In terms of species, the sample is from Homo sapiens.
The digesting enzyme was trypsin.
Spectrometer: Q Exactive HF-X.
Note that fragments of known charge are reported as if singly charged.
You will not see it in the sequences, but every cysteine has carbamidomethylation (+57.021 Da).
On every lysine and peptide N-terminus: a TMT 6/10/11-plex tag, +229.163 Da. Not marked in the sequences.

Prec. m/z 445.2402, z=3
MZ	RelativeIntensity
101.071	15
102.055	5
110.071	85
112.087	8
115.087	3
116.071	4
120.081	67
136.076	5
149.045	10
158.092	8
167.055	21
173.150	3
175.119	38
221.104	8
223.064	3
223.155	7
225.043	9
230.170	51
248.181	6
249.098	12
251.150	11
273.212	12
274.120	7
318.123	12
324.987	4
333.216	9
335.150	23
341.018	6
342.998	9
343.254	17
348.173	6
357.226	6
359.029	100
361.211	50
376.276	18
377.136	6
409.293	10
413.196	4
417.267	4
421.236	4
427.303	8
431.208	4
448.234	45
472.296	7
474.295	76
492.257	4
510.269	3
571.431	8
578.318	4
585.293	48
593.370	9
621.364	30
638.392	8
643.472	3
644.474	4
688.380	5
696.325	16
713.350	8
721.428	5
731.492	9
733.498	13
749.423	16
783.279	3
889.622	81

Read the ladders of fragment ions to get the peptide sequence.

From precursor m/z 445.2402 and charge 3+, the neutral mass comes to 1332.699 Da.

y ladder from the C-terminus, baseline water + proton = 19.018:
y1 175.119: +156.101 = R
y2 335.150: +160.031 = C(+57.02)
y3 448.234: +113.084 = L/I
y4 585.293: +137.059 = H
y5 713.350: +128.057 = Q
Delta mass, final y ion to intact peptide (MH+): 620.36 = a gap, not read here

Reading the b ions from the N-terminus, with a proton (1.007) as the start:
b1 361.211: +360.204 = M with the terminal +229.16
b2 474.295: +113.084 = L/I
b3 621.364: +147.069 = F
b4 749.423: +128.059 = Q

The spectrum matches MLFQHLCR, whose calculated mass is 1332.700 Da. The mass differences alone cannot distinguish L from I.

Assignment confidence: confident
Annotated peaks: y1 175.119, y2 335.150, y3 448.234, y4 585.293, y5 713.350, b1 361.211, b2 474.295, b3 621.364, b4 749.423, y1-NH3 158.092, y2-NH3 318.123, y3-NH3 431.208, y5-NH3 696.325, a1 333.216, a3 593.370, a4 721.428, int HL-CO 223.155, int HL 251.150, int LC 274.120, int FQH 413.196, imm(Q) 101.071, imm(H) 110.071, imm(R-NH3) 112.087, imm(F) 120.081, cleaved tag 230.170